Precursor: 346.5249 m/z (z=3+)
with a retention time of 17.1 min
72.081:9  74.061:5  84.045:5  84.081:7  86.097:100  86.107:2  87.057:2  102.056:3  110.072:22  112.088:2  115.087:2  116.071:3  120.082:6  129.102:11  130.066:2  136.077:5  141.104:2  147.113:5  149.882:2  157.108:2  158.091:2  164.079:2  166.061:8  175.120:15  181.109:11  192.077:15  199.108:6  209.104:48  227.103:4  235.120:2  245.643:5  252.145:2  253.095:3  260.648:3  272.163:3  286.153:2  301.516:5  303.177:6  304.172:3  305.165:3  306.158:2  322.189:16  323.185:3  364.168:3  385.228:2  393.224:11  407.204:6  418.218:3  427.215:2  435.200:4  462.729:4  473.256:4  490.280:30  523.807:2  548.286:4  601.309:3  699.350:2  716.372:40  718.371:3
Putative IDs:
- IAHPEPAFR [99%]
Chemical formula: C48H72N14O12
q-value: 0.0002
Protein match: Mitochondrial intermediate peptidase (MIPEP, Q99797)
Measured neutral mass: 1036.553 Da
Stretches of unproven order: I1-A2, P4-E5
Labelled peaks: 84.045 is immonium E-H2O, 86.097 is immonium L/I, 102.056 is immonium E, 110.072 is immonium H, 112.088 is immonium R-NH3, 120.082 is immonium F, 157.108 is y1-H2O+, 158.091 is y1-NH3+, 175.120 is y1+, 181.109 is AH-CO internal, 199.108 is PE-CO internal, 209.104 is AH internal, 227.103 is PE internal, 235.120 is HP internal, 245.643 is y4++, 304.172 is b3-H2O+, 305.165 is y2-NH3+, 306.158 is AHP internal, 322.189 is b3+, 393.224 is y3+, 418.218 is y7-H2O++, 427.215 is y7++, 435.200 is AHPE internal, 473.256 is y4-NH3+, 490.280 is y4+, 548.286 is b5+, 601.309 is y5-H2O+, 699.350 is y6-NH3+, 716.372 is b7+

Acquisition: Species sampled: Homo sapiens. Sample conditions: material: kidney biopsy, formalin-fixed paraffin-embedded; clinical group: focal segmental glomerulosclerosis (children). enzyme=trypsin. The mass spectrometer used was Q Exactive HF, with HCD as the fragmentation method.